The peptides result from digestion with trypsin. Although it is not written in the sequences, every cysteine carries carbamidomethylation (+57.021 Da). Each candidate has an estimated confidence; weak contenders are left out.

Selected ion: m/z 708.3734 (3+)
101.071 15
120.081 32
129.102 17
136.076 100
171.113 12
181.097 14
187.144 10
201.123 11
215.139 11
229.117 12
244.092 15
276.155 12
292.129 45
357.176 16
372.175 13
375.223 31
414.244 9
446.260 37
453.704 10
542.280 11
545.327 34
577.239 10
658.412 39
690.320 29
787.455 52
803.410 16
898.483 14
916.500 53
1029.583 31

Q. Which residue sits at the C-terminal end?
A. K, lysine.

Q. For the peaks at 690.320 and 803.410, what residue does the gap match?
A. They sit 113.090 apart, and that matches leucine or isoleucine (L/I) (residue mass 113.084).

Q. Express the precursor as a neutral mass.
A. The neutral mass is 2122.098 Da, from (m/z − 1.00728) × 3.

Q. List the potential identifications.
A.
#1 IDQWFLYQLEELVAVEK (confident)

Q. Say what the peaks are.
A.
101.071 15 Imm-Q
120.081 32 Imm-F
129.102 17 y1-H2O
136.076 100 Imm-Y
171.113 12 int(VA)
181.097 14 unknown
187.144 10 unknown
201.123 11 a2
215.139 11 unknown
229.117 12 b2
244.092 15 int(DQ)
276.155 12 y2
292.129 45 int(YQ)
357.176 16 b3
372.175 13 int(LEE)
375.223 31 y3
414.244 9 unknown
446.260 37 y4
453.704 10 unknown
542.280 11 unknown
545.327 34 y5
577.239 10 int(DQWF)
658.412 39 y6
690.320 29 b5
787.455 52 y7
803.410 16 b6
898.483 14 y8-H2O
916.500 53 y8
1029.583 31 y9

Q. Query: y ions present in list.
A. y2, y3, y4, y5, y6, y7, y8 and y9.

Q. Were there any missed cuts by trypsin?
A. It has none.

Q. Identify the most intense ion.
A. The ion observed at m/z 136.076 is Imm-Y. It represents the immonium ion of tyrosine.

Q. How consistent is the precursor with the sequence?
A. Compared with the calculated m/z (708.3735), the error amounts to -0.1 ppm.